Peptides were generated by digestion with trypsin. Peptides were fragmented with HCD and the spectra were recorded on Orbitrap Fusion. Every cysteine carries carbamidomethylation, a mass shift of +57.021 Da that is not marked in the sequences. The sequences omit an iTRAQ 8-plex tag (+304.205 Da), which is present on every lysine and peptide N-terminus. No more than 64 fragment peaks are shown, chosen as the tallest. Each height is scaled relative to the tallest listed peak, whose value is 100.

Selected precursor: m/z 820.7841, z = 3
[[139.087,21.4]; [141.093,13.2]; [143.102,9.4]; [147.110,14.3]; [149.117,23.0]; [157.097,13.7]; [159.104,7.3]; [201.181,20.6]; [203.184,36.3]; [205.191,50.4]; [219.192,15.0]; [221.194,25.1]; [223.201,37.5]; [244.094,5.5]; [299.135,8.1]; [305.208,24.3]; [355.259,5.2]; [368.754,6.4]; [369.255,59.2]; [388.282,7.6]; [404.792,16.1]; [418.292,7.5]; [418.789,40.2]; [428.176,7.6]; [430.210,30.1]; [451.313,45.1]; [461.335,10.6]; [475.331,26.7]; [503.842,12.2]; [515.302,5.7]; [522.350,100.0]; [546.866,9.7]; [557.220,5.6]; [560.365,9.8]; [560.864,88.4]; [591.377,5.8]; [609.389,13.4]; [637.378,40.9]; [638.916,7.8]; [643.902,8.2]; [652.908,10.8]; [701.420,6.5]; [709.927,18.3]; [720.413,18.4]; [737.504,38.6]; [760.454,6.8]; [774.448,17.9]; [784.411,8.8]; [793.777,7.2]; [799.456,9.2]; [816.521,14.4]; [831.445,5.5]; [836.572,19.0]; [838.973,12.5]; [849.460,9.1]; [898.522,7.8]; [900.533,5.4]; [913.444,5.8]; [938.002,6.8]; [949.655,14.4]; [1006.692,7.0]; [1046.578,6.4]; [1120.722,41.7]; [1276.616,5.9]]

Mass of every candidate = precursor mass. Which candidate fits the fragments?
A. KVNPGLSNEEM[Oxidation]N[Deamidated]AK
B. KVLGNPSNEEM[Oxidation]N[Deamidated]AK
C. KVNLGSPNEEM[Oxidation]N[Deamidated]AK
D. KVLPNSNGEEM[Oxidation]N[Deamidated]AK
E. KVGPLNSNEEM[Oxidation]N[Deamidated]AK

KVLGNPSNEEM[Oxidation]N[Deamidated]AK, candidate B.

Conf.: high
Peak assignments:
y2	522.35
b5++	560.86
b1++	369.26
y1	451.31
b5	1120.72
y3	637.38
b2++	418.79
b1	737.50
b3++	475.33
intact tag	305.21
b2	836.57
y4-CH4SO	720.41
b8++	709.93
b9++	774.45
b3	949.66
b6++	609.39
b10++	838.97
b4++	503.84
b7++	652.91
y5-CH4SO	849.46
y4	784.41
b7-H2O++	643.90
internal-NPS	299.14
internal-PSNE	428.18
b4	1006.69
b8-NH3++	701.42
y9-CH4SO	1276.62
y5	913.44